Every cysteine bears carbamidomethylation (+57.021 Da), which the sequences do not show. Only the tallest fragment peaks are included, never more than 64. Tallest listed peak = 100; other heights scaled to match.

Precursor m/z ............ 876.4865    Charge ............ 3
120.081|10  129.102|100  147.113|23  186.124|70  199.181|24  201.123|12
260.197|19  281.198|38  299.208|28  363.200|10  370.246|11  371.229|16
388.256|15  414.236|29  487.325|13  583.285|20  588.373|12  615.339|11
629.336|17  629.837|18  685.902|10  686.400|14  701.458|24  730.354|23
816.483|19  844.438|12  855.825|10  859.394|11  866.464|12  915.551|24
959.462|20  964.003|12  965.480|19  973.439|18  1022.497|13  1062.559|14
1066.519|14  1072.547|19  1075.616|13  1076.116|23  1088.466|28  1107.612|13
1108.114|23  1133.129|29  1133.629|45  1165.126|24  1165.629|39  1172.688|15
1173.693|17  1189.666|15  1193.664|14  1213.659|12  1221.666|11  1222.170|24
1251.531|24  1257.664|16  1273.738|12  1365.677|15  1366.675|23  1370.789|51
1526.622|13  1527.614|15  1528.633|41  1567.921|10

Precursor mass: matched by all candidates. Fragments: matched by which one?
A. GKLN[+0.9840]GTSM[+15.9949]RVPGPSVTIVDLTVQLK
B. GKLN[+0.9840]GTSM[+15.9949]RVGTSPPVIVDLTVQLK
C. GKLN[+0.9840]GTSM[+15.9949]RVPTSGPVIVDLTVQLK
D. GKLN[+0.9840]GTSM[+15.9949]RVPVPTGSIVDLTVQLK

D. Series b and y, matched ions: 15 for A, 15 for B, 15 for C and 21 for D.

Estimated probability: 99%
Peaks accounted for: 129.102 -> y1-H2O, 147.113 -> y1, 186.124 -> b2, 260.197 -> y2, 281.198 -> b3-H2O, 299.208 -> b3, 370.246 -> y3-H2O, 371.229 -> y3-NH3, 388.256 -> y3, 414.236 -> b4, 487.325 -> y4, 588.373 -> y5, 629.336 -> b12++, 629.837 -> b12++ iso1, 685.902 -> y13++, 686.400 -> y13++ iso1, 701.458 -> y6, 816.483 -> y7, 915.551 -> y8, 964.003 -> b19++, 1062.559 -> b21-NH3++, 1075.616 -> y21-CH4SO++, 1076.116 -> y21-CH4SO++ iso1, 1107.612 -> y21++, 1108.114 -> y21++ iso1, 1133.129 -> y22-CH4SO++, 1133.629 -> y22-CH4SO++ iso1, 1165.126 -> y22++, 1165.629 -> y22++ iso1, 1172.688 -> y11, 1173.693 -> y11 iso1, 1189.666 -> y23-CH4SO++, 1193.664 -> b12-CH4SO, 1221.666 -> y23++, 1222.170 -> y23++ iso1, 1257.664 -> b12, 1273.738 -> y12, 1370.789 -> y13